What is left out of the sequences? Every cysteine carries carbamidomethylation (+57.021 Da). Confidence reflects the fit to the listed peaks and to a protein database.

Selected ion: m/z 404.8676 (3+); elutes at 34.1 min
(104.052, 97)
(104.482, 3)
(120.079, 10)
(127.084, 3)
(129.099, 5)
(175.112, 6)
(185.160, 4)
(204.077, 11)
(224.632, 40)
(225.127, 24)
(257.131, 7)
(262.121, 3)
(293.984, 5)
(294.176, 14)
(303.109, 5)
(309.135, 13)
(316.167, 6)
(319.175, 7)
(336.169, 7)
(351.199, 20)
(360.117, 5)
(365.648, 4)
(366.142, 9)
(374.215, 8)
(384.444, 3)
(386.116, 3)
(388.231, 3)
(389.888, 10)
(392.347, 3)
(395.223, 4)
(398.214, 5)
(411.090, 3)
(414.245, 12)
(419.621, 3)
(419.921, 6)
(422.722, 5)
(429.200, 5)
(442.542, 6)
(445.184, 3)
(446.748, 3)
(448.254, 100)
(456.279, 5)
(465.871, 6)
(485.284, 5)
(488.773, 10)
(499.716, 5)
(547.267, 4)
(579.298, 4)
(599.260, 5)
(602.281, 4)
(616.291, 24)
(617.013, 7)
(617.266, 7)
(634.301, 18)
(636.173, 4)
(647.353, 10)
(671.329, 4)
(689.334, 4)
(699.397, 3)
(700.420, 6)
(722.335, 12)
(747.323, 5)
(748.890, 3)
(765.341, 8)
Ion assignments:
ion	m/z
y2	294.176
y3	351.199
y4	448.254
y4²⁺	224.632
y5	579.298
b4	547.267
b5	634.301
b6	765.341
b5-H2O	616.291
b5-NH3	617.266
b6-H2O	747.323
M immonium	104.052
F immonium	120.079
Likeliest peptide: (carb)-MPKFSMPGFK
Confidence: 0.80

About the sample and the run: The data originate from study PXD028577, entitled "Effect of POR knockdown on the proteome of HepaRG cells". Biological source: Homo sapiens. Sample details: strain: HepaRG; material: differentiated HepaRG cells. Digested with trypsin. The experiment used 6550 iFunnel Q-TOF LC/MS as its mass spectrometer.